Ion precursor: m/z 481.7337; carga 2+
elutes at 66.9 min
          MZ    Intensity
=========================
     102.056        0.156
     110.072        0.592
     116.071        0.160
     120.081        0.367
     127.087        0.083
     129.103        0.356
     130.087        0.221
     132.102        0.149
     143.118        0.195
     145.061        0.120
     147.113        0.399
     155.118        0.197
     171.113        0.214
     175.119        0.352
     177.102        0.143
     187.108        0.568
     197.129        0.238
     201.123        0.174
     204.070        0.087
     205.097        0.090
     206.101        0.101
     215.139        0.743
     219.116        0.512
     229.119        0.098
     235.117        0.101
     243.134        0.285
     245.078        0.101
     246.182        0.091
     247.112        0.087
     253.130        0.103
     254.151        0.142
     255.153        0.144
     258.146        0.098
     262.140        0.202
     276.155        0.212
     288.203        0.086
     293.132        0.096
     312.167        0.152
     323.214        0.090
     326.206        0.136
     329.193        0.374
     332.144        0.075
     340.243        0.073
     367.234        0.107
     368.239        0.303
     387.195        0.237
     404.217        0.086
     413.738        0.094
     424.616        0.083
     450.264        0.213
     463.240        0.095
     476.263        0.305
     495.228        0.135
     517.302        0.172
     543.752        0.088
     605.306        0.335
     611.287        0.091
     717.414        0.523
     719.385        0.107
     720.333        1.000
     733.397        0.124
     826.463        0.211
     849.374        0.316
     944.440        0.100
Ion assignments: [(175.12, "y1+ +R"), (329.19, "y3+ +PG"), (476.26, "y4+ +F"), (605.31, "y5+ +E"), (720.33, "y6+ +D"), (849.37, "y7+ +E"), (243.13, "b2+ +LE"), (312.17, "y3-NH3+"), (215.14, "a2+"), (102.06, "imm E"), (120.08, "imm F")]
Plausible peptides:
#1 LEDEFPGR [0.99]
Monoisotopic mass: 961.4505 Da
Error: +2.4 ppm
Matched intensity: 32%
Cleavages seen: 6 of 7
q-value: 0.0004
Protein match: Selenoprotein W (SELENOW, P63302)
Neutral mass: 961.453 Da

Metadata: The biological source of the sample is Homo sapiens. Experimental condition: run type: pooled QC; method: Q Exactive HF-X, label-free data-dependent acquisition, unfractionated. Enzyme: trypsin. Note that fragmentation was by HCD.